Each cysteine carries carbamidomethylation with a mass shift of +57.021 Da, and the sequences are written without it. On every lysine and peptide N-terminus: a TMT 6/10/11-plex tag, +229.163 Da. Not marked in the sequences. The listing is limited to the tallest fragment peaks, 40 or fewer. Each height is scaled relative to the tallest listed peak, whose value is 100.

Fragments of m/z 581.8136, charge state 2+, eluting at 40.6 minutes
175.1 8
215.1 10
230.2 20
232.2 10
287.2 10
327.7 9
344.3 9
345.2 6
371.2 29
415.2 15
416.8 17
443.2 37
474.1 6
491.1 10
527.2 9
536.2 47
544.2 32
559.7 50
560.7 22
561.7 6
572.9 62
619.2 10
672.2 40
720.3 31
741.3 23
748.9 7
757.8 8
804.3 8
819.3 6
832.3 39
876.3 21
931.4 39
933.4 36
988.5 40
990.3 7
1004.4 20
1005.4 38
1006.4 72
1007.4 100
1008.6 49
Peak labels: 175.1 -> y1 +R | 232.2 -> y2 +G | 491.1 -> y4 +CV | 619.2 -> y5 +Q | 720.3 -> y6 +T | 819.3 -> y7 +V | 876.3 -> y8 +G | 287.2 -> b1 +G | 344.3 -> b2 +G | 443.2 -> b3 +V | 544.2 -> b4 +T | 672.2 -> b5 +Q | 832.3 -> b6 +C | 931.4 -> b7 +V | 988.5 -> b8 +G | 215.1 -> y2-NH3 | 474.1 -> y4-NH3 | 415.2 -> a3 | 804.3 -> a6 | 572.9 -> parent-H2O²⁺
Best candidate: GGVTQCVGR - 0.99
Formula: C44[13C]4H84N15[15N]O15S; Theoretical neutral mass: 1161.6127 Da; Mass error: -0.1 ppm; Cleavages seen: 8 of 8; Protein's organism: Paratrimastix pyriformis; Residues the ladder does not order: none

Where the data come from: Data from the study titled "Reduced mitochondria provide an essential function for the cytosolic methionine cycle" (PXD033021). The sample originates from Paratrimastix pyriformis. Digestion protease: trypsin. Precursors were fragmented using CID; instrument: Orbitrap Fusion. Fragment masses are of low resolution, good to about 0.5 m/z.